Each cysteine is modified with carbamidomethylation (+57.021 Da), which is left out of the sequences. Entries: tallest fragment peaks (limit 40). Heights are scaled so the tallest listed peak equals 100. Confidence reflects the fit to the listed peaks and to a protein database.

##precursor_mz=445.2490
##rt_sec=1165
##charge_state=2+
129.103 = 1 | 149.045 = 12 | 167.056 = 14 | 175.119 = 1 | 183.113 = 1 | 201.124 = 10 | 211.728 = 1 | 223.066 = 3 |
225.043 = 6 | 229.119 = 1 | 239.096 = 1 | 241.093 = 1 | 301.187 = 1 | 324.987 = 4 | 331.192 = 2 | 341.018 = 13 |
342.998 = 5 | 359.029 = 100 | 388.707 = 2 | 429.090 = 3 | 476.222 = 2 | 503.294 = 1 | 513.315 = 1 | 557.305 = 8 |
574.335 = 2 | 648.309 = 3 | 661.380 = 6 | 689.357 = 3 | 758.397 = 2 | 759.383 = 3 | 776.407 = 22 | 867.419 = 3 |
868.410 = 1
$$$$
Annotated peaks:
301.19 y3 +PGK
661.38 y6 +GFR
331.19 y6^2+
776.41 y7 +N[Deamidated]
388.71 y7^2+
229.12 b2 +IN[Deamidated]
129.10 y1-H2O
759.38 y7-NH3
201.12 a2
Best hit: IN[Deamidated]GFRPGK - 55%; else another sequence or form - 45%
Measured neutral mass: 888.483 Da

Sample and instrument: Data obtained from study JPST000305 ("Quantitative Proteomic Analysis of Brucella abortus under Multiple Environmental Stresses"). Material from Brucella abortus was analysed. Recorded for this sample: strain: 104-M; material: cells. Proteins were subjected to digestion with trypsin. For these measurements the instrument was Q Exactive.